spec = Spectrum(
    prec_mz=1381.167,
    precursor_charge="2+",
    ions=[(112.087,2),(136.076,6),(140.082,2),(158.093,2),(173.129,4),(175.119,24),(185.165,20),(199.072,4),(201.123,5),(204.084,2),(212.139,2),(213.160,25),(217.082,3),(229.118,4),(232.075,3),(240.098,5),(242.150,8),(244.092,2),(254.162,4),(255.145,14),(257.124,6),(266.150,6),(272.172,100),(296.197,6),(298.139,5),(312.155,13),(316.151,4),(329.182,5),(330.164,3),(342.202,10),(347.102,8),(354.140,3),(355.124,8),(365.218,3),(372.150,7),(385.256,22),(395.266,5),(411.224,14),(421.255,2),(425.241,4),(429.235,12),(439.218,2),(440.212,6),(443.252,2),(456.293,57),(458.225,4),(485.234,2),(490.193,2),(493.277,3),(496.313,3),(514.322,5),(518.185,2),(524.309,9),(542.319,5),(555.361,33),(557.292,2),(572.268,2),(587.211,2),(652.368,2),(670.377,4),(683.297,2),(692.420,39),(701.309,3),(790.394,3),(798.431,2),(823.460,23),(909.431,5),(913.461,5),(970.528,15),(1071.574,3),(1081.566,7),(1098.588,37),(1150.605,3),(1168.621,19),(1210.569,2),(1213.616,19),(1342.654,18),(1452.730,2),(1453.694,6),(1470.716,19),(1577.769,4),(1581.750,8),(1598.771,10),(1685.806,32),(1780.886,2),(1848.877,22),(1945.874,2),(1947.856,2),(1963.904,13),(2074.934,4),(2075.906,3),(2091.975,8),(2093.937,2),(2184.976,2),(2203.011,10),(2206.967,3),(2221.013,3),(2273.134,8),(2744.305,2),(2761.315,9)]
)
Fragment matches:
175.119 → y1
272.172 → y2
385.256 → y3
456.293 → y4
555.361 → y5
692.420 → y6
823.460 → y7
970.528 → y8
1098.588 → y9
1213.616 → y10
1342.654 → y11
1470.716 → y12
1598.771 → y13
1685.806 → y14
1848.877 → y15
1963.904 → y16
1210.569 → y20++
213.160 → b2
342.202 → b3
429.235 → b4
542.319 → b5
670.377 → b6
798.431 → b7
913.461 → b8
2206.967 → b18
158.093 → y1-NH3
254.162 → y2-H2O
255.145 → y2-NH3
1081.566 → y9-NH3
1453.694 → y12-NH3
1581.750 → y13-NH3
1945.874 → y16-H2O
2074.934 → y17-NH3
411.224 → b4-H2O
524.309 → b5-H2O
652.368 → b6-H2O
185.165 → a2
514.322 → a5
2761.315 → parent
173.129 → int SL-CO
199.072 → int ES-H2O
201.123 → int SL
217.082 → int ES
229.118 → int VE
242.150 → int LQ
244.092 → int QD
257.124 → int QQ
298.139 → int VES-H2O
312.155 → int ESL-H2O
316.151 → int VES
329.182 → int SLQ
330.164 → int ESL
372.150 → int QQD
421.255 → int HVAI
458.225 → int ESLQ
485.234 → int LQQD
112.087 → imm R-NH3
136.076 → imm Y
Possible identities:
1. LVESLQQDYSQQEDQFMHVAIPR: very strong
Calculated monoisotopic mass: 2760.3177 Da
Explained intensity: 82%
Backbone bonds with an ion: 21 of 22

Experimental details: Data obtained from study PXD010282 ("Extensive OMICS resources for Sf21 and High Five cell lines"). Organisms in this study: Spodoptera frugiperda and Trichoplusia ni. Sample details: strain: Sf21; material: cells; extract: tryptic peptides, high pH reversed-phase prefractionated; method: MaxQuant Andromeda peak list, HCD FTMS. Protein cleavage by trypsin. Note that fragments of known charge are reported as if singly charged.